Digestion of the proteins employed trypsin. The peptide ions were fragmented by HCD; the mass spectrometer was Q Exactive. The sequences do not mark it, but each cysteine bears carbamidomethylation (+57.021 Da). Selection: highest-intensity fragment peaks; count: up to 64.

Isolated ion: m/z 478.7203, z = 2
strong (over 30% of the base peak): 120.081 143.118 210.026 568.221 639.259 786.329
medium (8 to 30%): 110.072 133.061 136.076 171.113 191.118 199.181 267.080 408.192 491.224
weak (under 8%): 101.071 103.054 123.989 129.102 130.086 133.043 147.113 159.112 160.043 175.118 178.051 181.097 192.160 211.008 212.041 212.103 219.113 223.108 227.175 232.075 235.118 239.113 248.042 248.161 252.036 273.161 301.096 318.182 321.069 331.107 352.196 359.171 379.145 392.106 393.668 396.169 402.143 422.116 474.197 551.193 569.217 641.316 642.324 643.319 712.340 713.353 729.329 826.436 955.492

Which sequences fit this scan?
GLFACCTK, firm, 99%

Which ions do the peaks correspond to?
* 120.08 = imm(F)
* 129.10 = y1-H2O
* 130.09 = y1-NH3
* 133.04 = imm(C(cam))
* 143.12 = a2
* 147.11 = y1
* 171.11 = b2
* 191.12 = int. FA-CO
* 219.11 = int. FA
* 232.08 = int. AC
* 248.16 = y2
* 318.18 = b3
* 321.07 = int. CC
* 379.15 = int. FAC
* 392.11 = int. ACC
* 393.67 = y6++
* 408.19 = y3
* 422.12 = int. CCT
* 551.19 = y4-NH3
* 568.22 = y4
* 639.26 = y5
* 786.33 = y6

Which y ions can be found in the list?
y1, y2, y3, y4, y5 and y6.

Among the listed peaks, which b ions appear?
b2 and b3.